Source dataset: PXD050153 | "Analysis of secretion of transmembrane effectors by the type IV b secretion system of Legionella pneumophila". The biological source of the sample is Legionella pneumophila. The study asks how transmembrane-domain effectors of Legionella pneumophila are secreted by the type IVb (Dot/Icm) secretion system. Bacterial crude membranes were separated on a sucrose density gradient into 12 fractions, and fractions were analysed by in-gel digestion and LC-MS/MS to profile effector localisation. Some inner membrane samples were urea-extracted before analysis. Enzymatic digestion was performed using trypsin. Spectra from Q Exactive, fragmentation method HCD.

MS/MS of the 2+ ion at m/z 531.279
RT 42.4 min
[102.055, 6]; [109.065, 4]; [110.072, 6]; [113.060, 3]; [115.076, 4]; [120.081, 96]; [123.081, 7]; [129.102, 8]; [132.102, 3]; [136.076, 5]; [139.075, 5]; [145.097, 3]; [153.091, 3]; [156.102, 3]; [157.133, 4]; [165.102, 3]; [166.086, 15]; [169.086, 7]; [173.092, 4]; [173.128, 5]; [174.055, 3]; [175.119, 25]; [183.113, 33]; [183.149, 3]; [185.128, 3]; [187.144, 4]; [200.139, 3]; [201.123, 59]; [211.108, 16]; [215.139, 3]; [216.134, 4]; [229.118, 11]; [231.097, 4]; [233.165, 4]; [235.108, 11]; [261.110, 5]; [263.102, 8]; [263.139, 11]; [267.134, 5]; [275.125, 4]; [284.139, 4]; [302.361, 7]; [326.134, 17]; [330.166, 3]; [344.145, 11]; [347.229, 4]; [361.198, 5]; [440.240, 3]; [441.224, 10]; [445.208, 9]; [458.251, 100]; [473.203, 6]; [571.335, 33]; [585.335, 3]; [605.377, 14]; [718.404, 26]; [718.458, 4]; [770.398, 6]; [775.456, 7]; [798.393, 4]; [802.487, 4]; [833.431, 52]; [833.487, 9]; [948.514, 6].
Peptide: EVDFLPWR
Conf.: 90%
Close rivals: none
Modified residues: none
Monoisotopic mass: 1060.5342 Da
Share of listed intensity explained: 66%
Cleavages seen: 6 of 7
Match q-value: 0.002
Order not fixed by the main ion series: E1-V2
Labelled peaks: y_3 458.251, imm F 120.081, a_2 201.123, y_6 833.431, y_4 571.335, y_5 718.404, y_1 175.119, b_3-H2O 326.134, b_2-H2O 211.108, b_3 344.145, b_2 229.118, internal DF-CO 235.108, y_3-NH3 441.224, internal DF 263.102, a_1 102.055, b_4-H2O 473.203, y_2 361.198, internal PW 284.139, y_3-H2O 440.240
Likely also present: LDDLGFILR [z=2] - y_5 605.377, y_6 718.458, y_7 833.487, y_8 948.514